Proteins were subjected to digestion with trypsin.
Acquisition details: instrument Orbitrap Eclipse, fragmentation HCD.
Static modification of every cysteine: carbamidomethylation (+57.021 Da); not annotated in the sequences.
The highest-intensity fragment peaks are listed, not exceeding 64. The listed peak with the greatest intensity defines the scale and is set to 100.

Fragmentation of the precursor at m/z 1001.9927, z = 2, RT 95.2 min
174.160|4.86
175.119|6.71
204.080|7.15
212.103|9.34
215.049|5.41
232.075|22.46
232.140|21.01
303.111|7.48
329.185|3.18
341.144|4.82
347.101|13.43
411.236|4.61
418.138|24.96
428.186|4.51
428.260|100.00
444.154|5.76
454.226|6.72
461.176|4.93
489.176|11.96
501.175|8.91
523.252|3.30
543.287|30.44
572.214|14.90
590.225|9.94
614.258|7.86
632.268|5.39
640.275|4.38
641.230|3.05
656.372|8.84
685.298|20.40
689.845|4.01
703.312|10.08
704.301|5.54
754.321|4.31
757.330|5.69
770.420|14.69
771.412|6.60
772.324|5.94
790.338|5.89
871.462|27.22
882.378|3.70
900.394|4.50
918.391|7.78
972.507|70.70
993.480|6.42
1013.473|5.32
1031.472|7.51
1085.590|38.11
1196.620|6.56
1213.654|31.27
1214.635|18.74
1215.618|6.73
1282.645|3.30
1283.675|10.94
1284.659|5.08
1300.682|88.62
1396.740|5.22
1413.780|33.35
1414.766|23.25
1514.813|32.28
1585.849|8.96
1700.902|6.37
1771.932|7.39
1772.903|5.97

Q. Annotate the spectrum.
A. 175.119: y1; 232.140: y2; 428.260: y4; 543.287: y5; 656.372: y6; 770.420: y7; 871.462: y8; 972.507: y9; 1085.590: y10; 1213.654: y11; 1300.682: y12; 1413.780: y13; 1514.813: y14; 1585.849: y15; 232.075: b2; 303.111: b3; 418.138: b4; 489.176: b5; 590.225: b6; 703.312: b7; 790.338: b8; 918.391: b9; 1031.472: b10; 411.236: y4-NH3; 1196.620: y11-NH3; 1396.740: y13-NH3; 572.214: b6-H2O; 685.298: b7-H2O; 772.324: b8-H2O; 900.394: b9-H2O; 1013.473: b10-H2O; 204.080: a2; 993.480: parent-NH3++; 347.101: internal-CAD

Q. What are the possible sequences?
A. ACADATLSQITTNIDPVGR (0.99)